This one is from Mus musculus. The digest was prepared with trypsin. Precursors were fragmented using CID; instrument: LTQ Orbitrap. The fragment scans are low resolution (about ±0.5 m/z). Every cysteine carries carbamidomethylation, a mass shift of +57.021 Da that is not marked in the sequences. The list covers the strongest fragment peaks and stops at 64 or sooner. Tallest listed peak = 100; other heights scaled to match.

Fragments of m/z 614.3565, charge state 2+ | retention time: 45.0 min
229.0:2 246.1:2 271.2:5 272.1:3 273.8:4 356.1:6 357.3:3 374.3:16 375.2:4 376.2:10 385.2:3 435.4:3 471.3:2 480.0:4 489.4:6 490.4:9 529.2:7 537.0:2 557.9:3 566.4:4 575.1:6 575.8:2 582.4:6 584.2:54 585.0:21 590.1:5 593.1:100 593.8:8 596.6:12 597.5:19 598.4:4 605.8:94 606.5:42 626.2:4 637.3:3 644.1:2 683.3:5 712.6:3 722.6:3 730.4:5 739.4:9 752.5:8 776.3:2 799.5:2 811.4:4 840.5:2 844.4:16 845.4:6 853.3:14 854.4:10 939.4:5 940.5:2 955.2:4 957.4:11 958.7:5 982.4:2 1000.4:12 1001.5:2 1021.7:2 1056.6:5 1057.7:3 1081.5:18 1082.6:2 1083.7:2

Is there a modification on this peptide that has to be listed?
Yes, this peptide has carbamylation on the N-terminus.

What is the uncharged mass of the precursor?
That works out to 1226.698 Da: (m/z − 1.00728) × 2.

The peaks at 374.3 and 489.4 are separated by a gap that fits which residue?
Gap: 115.1 | Match: aspartate (D) | Residue mass: 115.0

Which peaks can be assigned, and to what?
246.1 is y2 +VK | 374.3 is y3 +K | 489.4 is y4 +D | 730.4 is y6 +QI | 844.4 is y7 +N | 957.4 is y8 +L | 1056.6 is y9 +V | 271.2 is b2 +[Carbamyl]-QV | 626.2 is b5 +LNQ | 739.4 is b6 +I | 982.4 is b8 +DK | 1081.5 is b9 +V | 229.0 is y2-NH3 | 471.3 is y4-H2O | 939.4 is y8-H2O | 375.2 is y3 iso1 | 845.4 is y7 iso1 | 1057.7 is y9 iso1 | 1082.6 is b9 iso1

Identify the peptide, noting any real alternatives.
1) [Carbamyl]-QVLNQIDKVK [0.90]